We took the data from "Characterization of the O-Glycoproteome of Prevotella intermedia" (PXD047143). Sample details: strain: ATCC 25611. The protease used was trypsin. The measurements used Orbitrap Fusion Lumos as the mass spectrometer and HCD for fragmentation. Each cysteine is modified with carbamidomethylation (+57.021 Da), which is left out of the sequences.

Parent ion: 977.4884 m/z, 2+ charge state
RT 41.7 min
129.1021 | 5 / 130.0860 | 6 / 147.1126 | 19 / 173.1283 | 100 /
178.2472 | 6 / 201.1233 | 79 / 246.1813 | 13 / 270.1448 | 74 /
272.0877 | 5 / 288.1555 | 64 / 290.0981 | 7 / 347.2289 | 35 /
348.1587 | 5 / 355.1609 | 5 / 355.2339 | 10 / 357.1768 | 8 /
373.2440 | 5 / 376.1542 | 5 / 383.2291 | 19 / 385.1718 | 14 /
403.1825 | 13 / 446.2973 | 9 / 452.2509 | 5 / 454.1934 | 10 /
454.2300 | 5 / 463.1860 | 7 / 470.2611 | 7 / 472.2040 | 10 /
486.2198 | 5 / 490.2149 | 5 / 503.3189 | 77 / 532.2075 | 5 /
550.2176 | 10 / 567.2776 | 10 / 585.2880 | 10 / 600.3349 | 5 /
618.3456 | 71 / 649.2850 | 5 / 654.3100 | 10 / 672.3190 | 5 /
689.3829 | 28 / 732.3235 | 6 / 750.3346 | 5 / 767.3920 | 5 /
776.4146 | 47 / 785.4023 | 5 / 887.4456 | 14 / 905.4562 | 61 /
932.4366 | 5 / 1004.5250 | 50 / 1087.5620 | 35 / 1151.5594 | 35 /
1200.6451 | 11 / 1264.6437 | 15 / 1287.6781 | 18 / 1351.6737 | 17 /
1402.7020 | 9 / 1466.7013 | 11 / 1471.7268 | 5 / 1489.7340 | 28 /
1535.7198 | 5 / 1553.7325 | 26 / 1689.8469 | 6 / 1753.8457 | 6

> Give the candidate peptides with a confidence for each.
TVSISDSLM[+15.9949]VESAN[+0.9840]GVTVK
Confidence in the match: 0.99

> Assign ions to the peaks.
{"y1": 147.11, "y2": 246.18, "y3": 347.23, "y4": 446.30, "y5": 503.32, "y6": 618.35, "y7": 689.38, "y8": 776.41, "y9": 905.46, "y10": 1004.53, "y11": 1151.56, "y12": 1264.64, "y13": 1351.67, "y14": 1466.70, "y15": 1553.73, "y17": 1753.85, "b2": 201.12, "b3": 288.16, "y1-18": 129.10, "y1-17": 130.09, "y6-18": 600.33, "y9-18": 887.45, "y11-64": 1087.56, "y11-18(2+)": 567.28, "y12-64": 1200.65, "y13-64": 1287.68, "y14-64": 1402.70, "y15-64": 1489.73, "y15-18": 1535.72, "y17-64": 1689.85, "b3-18": 270.14, "b4-18": 383.23, "b5-18": 470.26, "b6-18": 585.29, "b7-18": 672.32, "b8-18": 785.40, "b9-18": 932.44, "a2": 173.13, "internal SDS-18": 272.09, "internal SDS": 290.10, "internal SLM[+15.9949]": 348.16, "internal M[+15.9949]VE": 376.15, "internal SISD": 403.18, "internal DSLM[+15.9949]": 463.19}

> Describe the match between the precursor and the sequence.
Compared with the calculated m/z (977.4879), the error amounts to +0.5 ppm.

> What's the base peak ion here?
The m/z 173.1283 peak is a2, meaning the first 2 residues (TV), charge 1+, minus CO.

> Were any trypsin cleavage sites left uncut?
It has none.

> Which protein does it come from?
DJ-1 family protein (CTI16_01115, A0A2G8I2Q2), residues 33 to 51; it is shared, with other genes numbering 5.